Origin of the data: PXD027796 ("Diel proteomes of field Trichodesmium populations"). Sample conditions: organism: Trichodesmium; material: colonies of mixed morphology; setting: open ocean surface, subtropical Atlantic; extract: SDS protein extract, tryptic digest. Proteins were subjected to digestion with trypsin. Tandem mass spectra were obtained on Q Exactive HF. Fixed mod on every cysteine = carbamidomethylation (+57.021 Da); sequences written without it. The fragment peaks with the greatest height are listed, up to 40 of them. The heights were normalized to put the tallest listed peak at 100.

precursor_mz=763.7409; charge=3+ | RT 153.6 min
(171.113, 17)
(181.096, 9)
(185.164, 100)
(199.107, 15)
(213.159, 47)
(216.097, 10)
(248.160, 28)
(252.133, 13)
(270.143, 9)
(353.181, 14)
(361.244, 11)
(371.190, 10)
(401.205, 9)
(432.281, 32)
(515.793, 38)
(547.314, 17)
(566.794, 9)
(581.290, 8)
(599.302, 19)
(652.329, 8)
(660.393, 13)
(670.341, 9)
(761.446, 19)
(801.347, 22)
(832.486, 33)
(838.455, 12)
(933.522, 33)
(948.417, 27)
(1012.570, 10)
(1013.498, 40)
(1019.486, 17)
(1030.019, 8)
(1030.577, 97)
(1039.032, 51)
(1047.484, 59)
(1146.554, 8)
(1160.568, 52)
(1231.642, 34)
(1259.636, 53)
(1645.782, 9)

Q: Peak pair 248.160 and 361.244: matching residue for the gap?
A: The separation is 113.084, consistent with leucine or isoleucine (L/I) at residue mass 113.084.

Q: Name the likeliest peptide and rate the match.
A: IVSQADARGDFVPTATIDALTK
How sure: 99%

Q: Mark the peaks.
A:
ion	m/z
int(PT-CO)	171.113
int(PT-H2O)	181.096
a2	185.164
int(PT)	199.107
b2	213.159
int(SQ)	216.097
y2	248.160
int(PTA-H2O)	252.133
int(PTA)	270.143
y3	361.244
int(PTAT)	371.190
int(ATID)	401.205
y4	432.281
y10++	515.793
y5	547.314
int(PTATID)	599.302
y6	660.393
b13-NH3++	670.341
y7	761.446
y16++	838.455
y9	933.522
y10-H2O	1012.570
b10	1013.498
y20-H2O++	1030.019
y10	1030.577
y20++	1039.032
b11	1160.568
a12	1231.642
b12	1259.636

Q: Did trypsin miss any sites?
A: Yes; the enzyme missed 1, after R8.

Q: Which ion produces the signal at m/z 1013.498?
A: The signal at m/z 1013.498 corresponds to b10, namely the first 10 residues (IVSQADARGD), charge 1+.

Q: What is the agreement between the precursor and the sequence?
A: Expected m/z 763.7410; deviation -0.2 ppm.